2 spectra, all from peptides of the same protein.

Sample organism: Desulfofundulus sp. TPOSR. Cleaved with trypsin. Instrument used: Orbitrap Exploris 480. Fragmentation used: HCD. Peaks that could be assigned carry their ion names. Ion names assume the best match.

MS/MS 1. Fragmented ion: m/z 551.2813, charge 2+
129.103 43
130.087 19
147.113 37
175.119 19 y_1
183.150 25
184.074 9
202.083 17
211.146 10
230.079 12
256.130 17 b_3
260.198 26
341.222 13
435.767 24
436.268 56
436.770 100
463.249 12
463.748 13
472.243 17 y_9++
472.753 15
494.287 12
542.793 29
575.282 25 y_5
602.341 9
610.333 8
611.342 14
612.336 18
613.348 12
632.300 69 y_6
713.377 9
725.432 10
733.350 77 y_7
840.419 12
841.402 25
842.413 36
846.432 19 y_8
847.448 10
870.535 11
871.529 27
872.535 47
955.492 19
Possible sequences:
* TGPLTGPSTDR, 0.99

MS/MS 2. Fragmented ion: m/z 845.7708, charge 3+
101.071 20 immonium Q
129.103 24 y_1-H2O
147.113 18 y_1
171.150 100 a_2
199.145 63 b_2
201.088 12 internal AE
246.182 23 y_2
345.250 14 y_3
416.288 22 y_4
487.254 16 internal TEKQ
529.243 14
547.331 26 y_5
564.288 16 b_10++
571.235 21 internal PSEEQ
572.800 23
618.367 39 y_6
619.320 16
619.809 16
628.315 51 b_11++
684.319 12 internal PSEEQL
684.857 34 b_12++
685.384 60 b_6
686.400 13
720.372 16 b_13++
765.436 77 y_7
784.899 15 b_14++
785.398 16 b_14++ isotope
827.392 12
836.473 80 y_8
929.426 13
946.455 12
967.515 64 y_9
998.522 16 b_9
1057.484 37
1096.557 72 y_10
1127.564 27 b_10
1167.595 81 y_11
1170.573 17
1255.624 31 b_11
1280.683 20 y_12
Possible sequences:
* VVTEKQPSEEQLAEMAFAMAVVK, 0.99

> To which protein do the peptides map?
Bifunctional purine biosynthesis protein PurH (purH, A0A1M6IV41, Desulfofundulus thermosubterraneus).

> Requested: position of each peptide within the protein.
TGPLTGPSTDR (350-360), VVTEKQPSEEQLAEMAFAMAVVK (387-409).

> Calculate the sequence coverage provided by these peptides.
Of the 510 residues in the protein, the peptides cover 34, or 7%.